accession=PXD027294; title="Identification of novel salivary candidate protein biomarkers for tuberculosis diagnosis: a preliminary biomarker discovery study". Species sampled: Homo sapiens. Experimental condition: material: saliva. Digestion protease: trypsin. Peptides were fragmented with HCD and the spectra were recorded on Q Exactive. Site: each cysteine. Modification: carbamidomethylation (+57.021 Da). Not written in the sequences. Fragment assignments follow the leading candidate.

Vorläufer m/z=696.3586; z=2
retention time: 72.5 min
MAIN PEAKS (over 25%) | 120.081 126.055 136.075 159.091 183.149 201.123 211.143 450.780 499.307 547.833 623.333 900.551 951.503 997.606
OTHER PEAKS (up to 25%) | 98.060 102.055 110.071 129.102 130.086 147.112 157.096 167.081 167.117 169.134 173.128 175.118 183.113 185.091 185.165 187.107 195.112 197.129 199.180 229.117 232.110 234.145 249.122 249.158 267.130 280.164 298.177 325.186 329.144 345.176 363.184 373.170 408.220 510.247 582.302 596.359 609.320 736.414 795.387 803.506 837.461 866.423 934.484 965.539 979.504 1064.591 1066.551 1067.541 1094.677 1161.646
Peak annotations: 147.11 (y1) | 234.15 (y2) | 363.18 (y3) | 609.32 (y5) | 795.39 (y7) | 866.42 (y8) | 979.50 (y9) | 1066.55 (y10) | 582.30 (y11^2+) | 229.12 (b2) | 129.10 (y1-18) | 130.09 (y1-17) | 345.18 (y3-18) | 201.12 (a2) | 298.18 (a3) | 102.06 (E immonium) | 120.08 (F immonium)
First choice: DLPSLAADFVESK (0.99)
Mods: none
Elemental formula: C62H98N14O22
Monoisotopic mass: 1390.6980 Da
Explained intensity: 28%
Backbone bonds with an ion: 9 of 12
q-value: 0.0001
Protein match: Albumin (ALB, P02768)
Position in protein: 325-337
Termini: one end was not made by the enzyme
Order not shown by the fragments: D1-L2, A7-D8, F9-V10